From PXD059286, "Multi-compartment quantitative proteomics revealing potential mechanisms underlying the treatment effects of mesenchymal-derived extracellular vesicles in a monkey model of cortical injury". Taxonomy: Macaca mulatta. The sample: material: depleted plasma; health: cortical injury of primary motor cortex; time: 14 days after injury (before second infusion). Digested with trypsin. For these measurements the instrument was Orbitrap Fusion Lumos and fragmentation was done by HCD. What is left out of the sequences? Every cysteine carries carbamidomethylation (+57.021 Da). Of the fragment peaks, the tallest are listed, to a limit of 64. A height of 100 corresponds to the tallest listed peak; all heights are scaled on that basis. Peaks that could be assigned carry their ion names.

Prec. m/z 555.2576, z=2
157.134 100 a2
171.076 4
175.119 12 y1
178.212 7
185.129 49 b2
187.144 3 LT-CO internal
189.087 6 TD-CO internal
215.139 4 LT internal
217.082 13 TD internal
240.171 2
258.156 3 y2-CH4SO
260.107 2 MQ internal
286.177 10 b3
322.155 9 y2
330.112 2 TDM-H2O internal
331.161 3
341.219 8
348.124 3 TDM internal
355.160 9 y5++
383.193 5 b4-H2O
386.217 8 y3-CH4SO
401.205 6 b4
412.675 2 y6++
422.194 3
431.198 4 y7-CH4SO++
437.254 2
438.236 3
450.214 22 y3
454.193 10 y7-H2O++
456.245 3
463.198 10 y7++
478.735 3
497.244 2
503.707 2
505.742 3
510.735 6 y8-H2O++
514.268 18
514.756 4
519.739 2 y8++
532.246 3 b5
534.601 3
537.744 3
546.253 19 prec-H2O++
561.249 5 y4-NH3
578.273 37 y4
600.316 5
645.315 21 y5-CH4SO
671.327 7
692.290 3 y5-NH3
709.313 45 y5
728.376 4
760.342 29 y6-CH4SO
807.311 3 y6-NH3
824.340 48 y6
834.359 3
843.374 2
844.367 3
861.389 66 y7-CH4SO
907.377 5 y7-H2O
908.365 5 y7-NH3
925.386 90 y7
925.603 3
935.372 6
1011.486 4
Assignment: ALTDMQQM[Oxidation]R (prob. 99%)
Monoisotopic mass: 1108.5005 Da
Mass error: +0.1 ppm
Bond coverage: 8 of 8
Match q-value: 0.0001